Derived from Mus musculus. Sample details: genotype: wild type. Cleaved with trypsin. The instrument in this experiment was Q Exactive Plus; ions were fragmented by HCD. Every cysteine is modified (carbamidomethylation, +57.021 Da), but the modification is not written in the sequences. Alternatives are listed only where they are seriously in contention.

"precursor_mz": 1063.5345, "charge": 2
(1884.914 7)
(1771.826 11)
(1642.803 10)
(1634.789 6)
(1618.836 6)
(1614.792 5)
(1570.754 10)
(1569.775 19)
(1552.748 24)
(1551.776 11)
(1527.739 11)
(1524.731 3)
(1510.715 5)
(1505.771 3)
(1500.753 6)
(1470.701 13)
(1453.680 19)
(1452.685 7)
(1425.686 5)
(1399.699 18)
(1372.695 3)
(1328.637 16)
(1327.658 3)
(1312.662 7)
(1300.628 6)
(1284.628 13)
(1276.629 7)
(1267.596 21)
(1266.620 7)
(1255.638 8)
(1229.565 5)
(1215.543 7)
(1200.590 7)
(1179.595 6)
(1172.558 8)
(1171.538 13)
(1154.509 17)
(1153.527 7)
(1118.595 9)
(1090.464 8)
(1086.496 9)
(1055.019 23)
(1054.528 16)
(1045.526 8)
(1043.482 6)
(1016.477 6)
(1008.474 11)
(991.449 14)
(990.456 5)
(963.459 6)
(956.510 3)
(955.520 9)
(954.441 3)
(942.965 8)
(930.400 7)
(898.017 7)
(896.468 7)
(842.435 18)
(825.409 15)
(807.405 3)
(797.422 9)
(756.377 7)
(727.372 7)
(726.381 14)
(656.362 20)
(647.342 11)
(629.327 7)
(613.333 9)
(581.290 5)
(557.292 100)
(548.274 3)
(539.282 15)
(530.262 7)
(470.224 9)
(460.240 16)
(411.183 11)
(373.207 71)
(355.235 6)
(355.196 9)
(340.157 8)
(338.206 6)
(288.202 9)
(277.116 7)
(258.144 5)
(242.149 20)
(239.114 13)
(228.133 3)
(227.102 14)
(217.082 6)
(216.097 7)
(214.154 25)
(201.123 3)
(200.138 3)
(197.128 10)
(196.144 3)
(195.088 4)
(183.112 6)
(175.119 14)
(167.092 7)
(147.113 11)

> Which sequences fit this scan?
QIIEDQSGHYIWVPSPEK
Confidence: 99%
Could also be: none found

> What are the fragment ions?
| m/z | ion |
|---|---|
| 147.113 | y1 |
| 167.092 | int GH-CO |
| 195.088 | int GH |
| 197.128 | int VP |
| 214.154 | a2 |
| 216.097 | int QS |
| 227.102 | int PE |
| 242.149 | b2 |
| 258.144 | y2-H2O |
| 338.206 | b3-NH3 |
| 355.196 | y3-H2O |
| 355.235 | b3 |
| 373.207 | y3 |
| 460.240 | y4 |
| 539.282 | y5-H2O |
| 557.292 | y5 |
| 581.290 | b5-H2O |
| 656.362 | y6 |
| 825.409 | y7-NH3 |
| 842.435 | y7 |
| 942.965 | y16(2+) |
| 955.520 | y8 |
| 990.456 | b9-H2O |
| 991.449 | b9-NH3 |
| 1008.474 | b9 |
| 1054.528 | precursor-H2O(2+) |
| 1055.019 | precursor-NH3(2+) |
| 1118.595 | y9 |
| 1153.527 | b10-H2O |
| 1154.509 | b10-NH3 |
| 1171.538 | b10 |
| 1255.638 | y10 |
| 1266.620 | b11-H2O |
| 1267.596 | b11-NH3 |
| 1284.628 | b11 |
| 1312.662 | y11 |
| 1399.699 | y12 |
| 1452.685 | b12-H2O |
| 1453.680 | b12-NH3 |
| 1470.701 | b12 |
| 1510.715 | y13-NH3 |
| 1527.739 | y13 |
| 1551.776 | b13-H2O |
| 1552.748 | b13-NH3 |
| 1569.775 | b13 |
| 1642.803 | y14 |
| 1771.826 | y15 |
| 1884.914 | y16 |

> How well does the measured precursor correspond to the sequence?
The calculated m/z equals 1063.5313; accordingly, the error equals +3.0 ppm.

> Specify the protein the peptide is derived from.
Disks large homolog 3 (Dlg3, P70175), residues 831 to 848.

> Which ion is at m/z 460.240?
The ion y4 accounts for m/z 460.240: the last 4 residues (SPEK), charge 1+.

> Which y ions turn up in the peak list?
y1, y3, y4, y5, y6, y7, y8, y9, y10, y11, y12, y13, y14, y15 and y16.